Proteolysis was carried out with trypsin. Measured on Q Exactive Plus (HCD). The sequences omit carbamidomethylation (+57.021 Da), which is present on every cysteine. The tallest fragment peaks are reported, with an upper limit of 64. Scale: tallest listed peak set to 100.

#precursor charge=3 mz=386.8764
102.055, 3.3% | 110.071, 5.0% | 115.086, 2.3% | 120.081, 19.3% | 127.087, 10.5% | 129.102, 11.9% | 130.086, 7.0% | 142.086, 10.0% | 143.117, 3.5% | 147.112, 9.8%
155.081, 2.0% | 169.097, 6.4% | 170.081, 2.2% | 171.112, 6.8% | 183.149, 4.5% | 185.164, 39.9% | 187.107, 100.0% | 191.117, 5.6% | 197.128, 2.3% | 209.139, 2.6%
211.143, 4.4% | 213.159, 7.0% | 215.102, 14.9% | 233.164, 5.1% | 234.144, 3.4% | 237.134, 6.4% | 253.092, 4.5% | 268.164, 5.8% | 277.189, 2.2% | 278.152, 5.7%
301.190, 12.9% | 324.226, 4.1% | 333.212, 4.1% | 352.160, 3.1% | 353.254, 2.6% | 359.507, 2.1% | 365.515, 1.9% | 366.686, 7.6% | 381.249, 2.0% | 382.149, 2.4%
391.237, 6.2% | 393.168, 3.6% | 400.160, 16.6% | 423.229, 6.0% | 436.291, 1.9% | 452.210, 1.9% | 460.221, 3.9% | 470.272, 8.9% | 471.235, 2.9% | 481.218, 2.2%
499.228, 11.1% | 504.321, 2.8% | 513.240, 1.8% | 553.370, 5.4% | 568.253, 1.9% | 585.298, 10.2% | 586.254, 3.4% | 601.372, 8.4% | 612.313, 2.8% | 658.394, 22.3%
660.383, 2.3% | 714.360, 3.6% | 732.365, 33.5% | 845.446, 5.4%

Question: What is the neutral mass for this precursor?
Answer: 1157.607 Da, obtained as 3 × (m/z − 1.00728).

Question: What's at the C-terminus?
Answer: The residue is lysine (K).

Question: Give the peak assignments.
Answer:
a2+	187.107
internal VI-CO	185.164
y6+	732.365
F immonium	120.081
internal FDH	400.160
b2+	215.102
y1-H2O+	129.102
internal FDHV	499.228
y5+	585.298
y1+	147.112
y4+	470.272
y6++	366.686
internal VI	213.159
y1-NH3+	130.086
internal HV	237.134
y7++	423.229
y7+	845.446
H immonium	110.071
internal DH	253.092
y3+	333.212
y6-H2O+	714.360
y2+	234.144
internal DHV	352.160
internal HV-CO	209.139

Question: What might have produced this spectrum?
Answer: DVVIFDHVSK
Probability: 0.99

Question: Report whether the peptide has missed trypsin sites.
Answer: The peptide contains none.

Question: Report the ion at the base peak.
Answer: The m/z 187.107 peak is a2+, meaning the first 2 residues (DV), charge 1+, minus CO.